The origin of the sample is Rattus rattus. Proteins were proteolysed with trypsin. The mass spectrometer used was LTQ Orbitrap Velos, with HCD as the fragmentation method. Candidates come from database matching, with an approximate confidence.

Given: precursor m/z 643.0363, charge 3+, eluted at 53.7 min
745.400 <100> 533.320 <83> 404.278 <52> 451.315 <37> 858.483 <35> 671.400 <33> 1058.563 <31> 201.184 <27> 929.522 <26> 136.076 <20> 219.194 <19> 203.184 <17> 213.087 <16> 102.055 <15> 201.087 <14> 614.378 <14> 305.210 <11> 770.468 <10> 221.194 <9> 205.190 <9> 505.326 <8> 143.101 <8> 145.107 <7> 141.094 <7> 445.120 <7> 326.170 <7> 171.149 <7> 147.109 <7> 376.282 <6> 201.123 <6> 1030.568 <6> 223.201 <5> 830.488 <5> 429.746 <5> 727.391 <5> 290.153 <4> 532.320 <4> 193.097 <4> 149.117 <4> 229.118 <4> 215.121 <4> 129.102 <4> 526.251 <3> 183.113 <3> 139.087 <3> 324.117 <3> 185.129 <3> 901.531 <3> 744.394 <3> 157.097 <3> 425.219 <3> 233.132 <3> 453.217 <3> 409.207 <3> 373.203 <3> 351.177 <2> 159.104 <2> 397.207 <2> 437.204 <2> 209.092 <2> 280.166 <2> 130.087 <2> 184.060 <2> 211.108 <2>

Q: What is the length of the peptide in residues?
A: It has 12 residues.

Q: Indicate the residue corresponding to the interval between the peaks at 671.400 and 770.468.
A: Between the peaks lies a gap of 99.068, matching valine (V), for which the residue mass is 99.068.

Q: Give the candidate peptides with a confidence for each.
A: [iTRAQ8plex]-VEPDLAEVVGYK[iTRAQ8plex]
ID confidence: high, 99%

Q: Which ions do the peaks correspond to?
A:
ion	m/z
b4	745.400
b2	533.320
b1	404.278
y1	451.315
b5	858.483
y3	671.400
b7	1058.563
b6	929.522
Y immonium	136.076
internal-PD	213.087
E immonium	102.055
internal-AE	201.087
y2	614.378
intact tag	305.210
y4	770.468
a2	505.326
internal-PDL	326.170
a1	376.282
internal-DL-CO	201.123
a7	1030.568
a5	830.488
b4-H2O	727.391
internal-DL	229.118
internal-VG-CO	129.102
internal-PDLAE	526.251
internal-LA	185.129
a6	901.531
internal-VG	157.097
internal-PDLA	397.207

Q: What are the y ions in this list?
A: y1, y2, y3 and y4.